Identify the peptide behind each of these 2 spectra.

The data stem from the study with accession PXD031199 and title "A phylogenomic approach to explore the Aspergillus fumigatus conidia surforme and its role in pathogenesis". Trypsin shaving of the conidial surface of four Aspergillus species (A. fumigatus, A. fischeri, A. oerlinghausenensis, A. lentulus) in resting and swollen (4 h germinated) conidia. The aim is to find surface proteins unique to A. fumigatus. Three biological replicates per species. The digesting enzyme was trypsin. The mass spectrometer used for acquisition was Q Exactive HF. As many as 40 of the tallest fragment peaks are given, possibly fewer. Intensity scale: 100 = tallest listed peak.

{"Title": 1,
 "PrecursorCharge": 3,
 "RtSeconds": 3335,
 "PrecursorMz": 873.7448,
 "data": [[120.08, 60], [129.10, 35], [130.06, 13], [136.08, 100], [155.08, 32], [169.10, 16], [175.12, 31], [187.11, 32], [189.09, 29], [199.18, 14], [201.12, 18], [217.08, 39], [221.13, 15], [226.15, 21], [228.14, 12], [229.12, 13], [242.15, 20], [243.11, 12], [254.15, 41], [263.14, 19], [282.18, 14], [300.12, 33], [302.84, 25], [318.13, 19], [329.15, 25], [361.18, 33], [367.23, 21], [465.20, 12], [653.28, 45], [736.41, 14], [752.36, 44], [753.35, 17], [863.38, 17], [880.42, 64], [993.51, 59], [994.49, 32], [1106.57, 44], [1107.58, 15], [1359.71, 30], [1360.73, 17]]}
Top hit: SETFSTYSDNQPGVLIQVYEGER (confident)
PTMs: none
Formula: C114H171N29O42
Monoisotopic mass: 2618.2136 Da
Precursor mass error: -0.4 ppm
Assignments: 120.08 (imm F), 136.08 (imm Y), 155.08 (int. PG), 175.12 (y1), 189.09 (a2), 217.08 (b2), 228.14 (int. QV), 242.15 (int. IQ), 243.11 (int. NQ), 254.15 (int. PGV), 263.14 (int. VY), 300.12 (b3-H2O), 318.13 (b3), 361.18 (y3), 367.23 (int. PGVL), 465.20 (b4), 653.28 (b6), 752.36 (y6), 863.38 (y7-NH3), 880.42 (y7), 993.51 (y8), 1106.57 (y9), 1359.71 (y12)

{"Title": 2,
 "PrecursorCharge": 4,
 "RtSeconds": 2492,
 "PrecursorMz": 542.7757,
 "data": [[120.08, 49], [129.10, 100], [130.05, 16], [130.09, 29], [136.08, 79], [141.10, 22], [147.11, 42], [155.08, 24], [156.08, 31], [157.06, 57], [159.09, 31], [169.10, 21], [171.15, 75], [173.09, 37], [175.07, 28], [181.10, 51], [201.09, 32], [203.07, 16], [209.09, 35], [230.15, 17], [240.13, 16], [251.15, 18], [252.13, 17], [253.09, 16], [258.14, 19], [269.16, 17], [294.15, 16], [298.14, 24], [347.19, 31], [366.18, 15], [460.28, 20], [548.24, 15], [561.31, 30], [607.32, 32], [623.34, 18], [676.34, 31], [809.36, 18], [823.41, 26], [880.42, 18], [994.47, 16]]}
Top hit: VVIDLHGAPGSQNGFDNSGRK (probable)
PTMs: none
Formula: C92H146N30O31
Monoisotopic mass: 2167.0770 Da
Precursor mass error: -1.5 ppm
Assignments: 120.08 (imm F), 129.10 (y1-H2O), 130.09 (y1-NH3), 147.11 (y1), 171.15 (a2), 294.15 (y8^3), 366.18 (int. DLH), 561.31 (y5), 676.34 (y6), 823.41 (y7), 880.42 (y8), 994.47 (y9)